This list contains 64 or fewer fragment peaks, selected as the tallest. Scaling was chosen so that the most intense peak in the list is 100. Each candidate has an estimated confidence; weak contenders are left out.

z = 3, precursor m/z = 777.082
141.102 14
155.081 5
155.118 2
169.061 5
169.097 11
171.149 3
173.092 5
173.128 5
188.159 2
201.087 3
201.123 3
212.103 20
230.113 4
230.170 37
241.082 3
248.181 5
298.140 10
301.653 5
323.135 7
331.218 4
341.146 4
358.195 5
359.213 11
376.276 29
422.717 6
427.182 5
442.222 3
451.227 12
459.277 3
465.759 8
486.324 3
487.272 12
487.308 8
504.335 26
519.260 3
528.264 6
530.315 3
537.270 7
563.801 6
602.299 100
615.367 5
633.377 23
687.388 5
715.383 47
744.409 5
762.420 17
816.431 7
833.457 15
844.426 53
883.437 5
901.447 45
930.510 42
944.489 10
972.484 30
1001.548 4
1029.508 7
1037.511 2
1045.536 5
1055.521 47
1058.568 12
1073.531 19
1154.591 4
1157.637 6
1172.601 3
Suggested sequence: (tmt)-EQDLEGATVVGAPAEEQK(tmt)
Chance of being right: 0.99
Mods: a TMT 6/10/11-plex tag on the N-terminus and a TMT 6/10/11-plex tag on K18 | Chemical formula: C94[13C]8H167N23[15N]2O36 | Share of listed intensity explained: 89% | Cleavages seen: 17 of 17 | Protein match: Microtubule-associated protein tau (Mapt, P19332) | Location: 311-328 | Species: Rattus norvegicus | Measured neutral mass: 2328.224 Da
Fragment matches: 602.299 is b(3), 844.426 is b(5), 715.383 is b(4), 1055.521 is b(8)-H2O, 901.447 is b(6), 930.510 is y(6), 230.170 is whole tag, 972.484 is b(7), 376.276 is y(1), 504.335 is y(2), 633.377 is y(3), 212.103 is internal GAT-H2O, 1073.531 is b(8), 762.420 is y(4), 833.457 is y(5), 141.102 is internal AP-CO, 1058.568 is y(8), 487.272 is b(2), 359.213 is b(1), 169.097 is internal AP, 298.140 is internal PAE, 944.489 is a(7), 465.759 is y(6) 2+, 487.308 is y(2)-NH3, 816.431 is y(5)-NH3, 1157.637 is y(9), 687.388 is a(4), 615.367 is y(3)-H2O, 155.081 is internal AT-H2O, 744.409 is y(4)-H2O, 883.437 is b(6)-H2O, 427.182 is internal PAEE, 173.092 is internal AT, 173.128 is internal TV-CO, 1045.536 is a(8), 331.218 is a(1), 1001.548 is y(7), 230.113 is internal GAT, 1154.591 is b(9)-H2O, 1172.601 is b(9), 201.123 is internal TV, 459.277 is a(2), 486.324 is y(2)-H2O, 201.087 is internal AE

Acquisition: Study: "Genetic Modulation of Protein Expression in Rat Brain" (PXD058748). Organism(s): Rattus norvegicus. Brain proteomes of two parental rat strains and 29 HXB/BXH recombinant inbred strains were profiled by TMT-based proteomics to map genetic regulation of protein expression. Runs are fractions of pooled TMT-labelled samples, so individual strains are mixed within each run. Recorded for this sample: material: whole brain. The peptides result from digestion with trypsin. The mass spectrometer used was Orbitrap Fusion, with HCD as the fragmentation method.